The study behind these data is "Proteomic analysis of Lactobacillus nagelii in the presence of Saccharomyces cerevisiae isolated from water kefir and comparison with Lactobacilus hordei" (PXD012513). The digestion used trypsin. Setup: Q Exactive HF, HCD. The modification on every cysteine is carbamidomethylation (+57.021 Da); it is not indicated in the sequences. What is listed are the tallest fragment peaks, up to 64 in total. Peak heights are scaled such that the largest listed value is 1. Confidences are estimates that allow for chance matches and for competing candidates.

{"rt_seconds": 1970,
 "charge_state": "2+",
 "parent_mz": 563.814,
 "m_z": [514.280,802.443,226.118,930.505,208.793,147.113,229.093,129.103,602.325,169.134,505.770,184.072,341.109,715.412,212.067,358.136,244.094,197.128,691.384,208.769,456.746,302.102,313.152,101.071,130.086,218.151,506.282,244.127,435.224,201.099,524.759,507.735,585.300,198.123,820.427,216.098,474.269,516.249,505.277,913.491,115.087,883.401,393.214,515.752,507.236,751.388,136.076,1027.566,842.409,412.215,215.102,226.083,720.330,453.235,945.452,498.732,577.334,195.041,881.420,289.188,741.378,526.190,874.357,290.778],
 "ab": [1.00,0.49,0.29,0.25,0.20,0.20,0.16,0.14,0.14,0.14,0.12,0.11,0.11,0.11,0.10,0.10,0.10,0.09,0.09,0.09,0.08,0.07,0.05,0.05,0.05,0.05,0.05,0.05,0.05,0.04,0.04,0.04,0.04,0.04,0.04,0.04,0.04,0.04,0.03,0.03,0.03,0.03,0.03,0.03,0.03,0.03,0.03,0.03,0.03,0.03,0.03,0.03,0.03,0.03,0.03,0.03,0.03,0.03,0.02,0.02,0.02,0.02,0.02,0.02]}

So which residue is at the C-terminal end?
That is lysine (K).

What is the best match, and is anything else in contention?
VPQSIQNAAAK
ID confidence: 99%

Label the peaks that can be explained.
147.113 (y1); 218.151 (y2); 289.188 (y3); 474.269 (y5); 602.325 (y6); 715.412 (y7); 802.443 (y8); 930.505 (y9); 1027.566 (y10); 514.280 (y10^2+); 197.128 (b2); 412.215 (b4); 129.103 (y1-18); 130.086 (y1-17); 585.300 (y6-17); 393.214 (y8-17^2+); 456.746 (y9-18^2+); 505.277 (y10-18^2+); 505.770 (y10-17^2+); 820.427 (b8-18); 169.134 (a2); 198.123 (int(PQ-28)); 216.098 (int(QS)); 226.118 (int(PQ)); 313.152 (int(PQS)); 101.071 (imm. Q)

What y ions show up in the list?
y1, y2, y3, y5, y6, y7, y8, y9 and y10.

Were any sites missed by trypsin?
Zero.

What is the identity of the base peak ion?
m/z 514.280 is identified as y10^2+, representing the last 10 residues (PQSIQNAAAK), charge 2+.

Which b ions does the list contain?
b2 and b4.